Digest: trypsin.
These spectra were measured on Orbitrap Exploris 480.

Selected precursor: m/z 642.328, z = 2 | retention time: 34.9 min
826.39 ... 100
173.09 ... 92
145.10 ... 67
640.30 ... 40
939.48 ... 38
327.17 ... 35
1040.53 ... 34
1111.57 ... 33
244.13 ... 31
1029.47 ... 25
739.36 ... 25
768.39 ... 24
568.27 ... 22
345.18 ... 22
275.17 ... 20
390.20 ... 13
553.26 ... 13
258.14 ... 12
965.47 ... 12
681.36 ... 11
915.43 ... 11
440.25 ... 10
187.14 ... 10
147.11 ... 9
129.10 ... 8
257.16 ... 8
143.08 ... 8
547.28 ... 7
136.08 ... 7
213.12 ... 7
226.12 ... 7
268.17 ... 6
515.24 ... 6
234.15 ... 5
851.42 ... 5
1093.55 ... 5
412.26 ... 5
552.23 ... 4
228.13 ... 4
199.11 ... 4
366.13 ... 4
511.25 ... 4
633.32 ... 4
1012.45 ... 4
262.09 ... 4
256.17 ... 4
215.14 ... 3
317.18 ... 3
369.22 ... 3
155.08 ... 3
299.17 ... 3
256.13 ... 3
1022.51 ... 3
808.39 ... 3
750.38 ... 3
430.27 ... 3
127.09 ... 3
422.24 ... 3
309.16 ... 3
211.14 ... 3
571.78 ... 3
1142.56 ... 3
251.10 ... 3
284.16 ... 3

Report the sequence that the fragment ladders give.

The uncharged mass of the precursor at m/z 642.328 (2+) is 1282.641 Da.

y series, C-terminal residue first, counted from water plus a proton (19.018):
y1 147.11: +128.09 = K
y2 275.17: +128.06 = Q
y3 390.20: +115.03 = D
y4 553.26: +163.06 = Y
y5 640.30: +87.04 = S
y6 739.36: +99.06 = V
y7 826.39: +87.03 = S
y8 939.48: +113.09 = L/I
y9 1040.53: +101.05 = T
y10 1111.57: +71.04 = A
The gap from the last y ion to the whole peptide (MH+) is 172.08, which corresponds to a gap that may be A + T (this step gives no order)

b ladder as read from the N-terminus, with a proton (1.007) as the base:
b2 173.09: +172.08 = a gap that may be A + T (this step gives no order)
b3 244.13: +71.04 = A
b4 345.18: +101.05 = T

Combined: <172.08>ATLSVSYDQK. These steps give only the mass of each gap. L is written for L/I.

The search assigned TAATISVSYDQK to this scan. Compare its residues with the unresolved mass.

TA accounts for the 172.08 gap (calc. 172.085).
Whole peptide: calculated 1282.640 Da, measured 1282.641.

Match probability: 99%
Annotated peaks: 147.11 (y1); 275.17 (y2); 390.20 (y3); 553.26 (y4); 640.30 (y5); 739.36 (y6); 826.39 (y7); 939.48 (y8); 1040.53 (y9); 1111.57 (y10); 173.09 (b2); 244.13 (b3); 345.18 (b4); 129.10 (y1-H2O); 257.16 (y2-H2O); 258.14 (y2-NH3); 808.39 (y7-H2O); 1022.51 (y9-H2O); 1093.55 (y10-H2O); 547.28 (y10-H2O 2+); 155.08 (b2-H2O); 226.12 (b3-H2O); 327.17 (b4-H2O); 440.25 (b5-H2O); 145.10 (a2); 317.18 (a4); 633.32 (parent-H2O 2+); 143.08 (int(AA)); 187.14 (int(TI-CO)); 215.14 (int(TI)); 251.10 (int(SY)); 366.13 (int(SYD)); 136.08 (Imm-Y)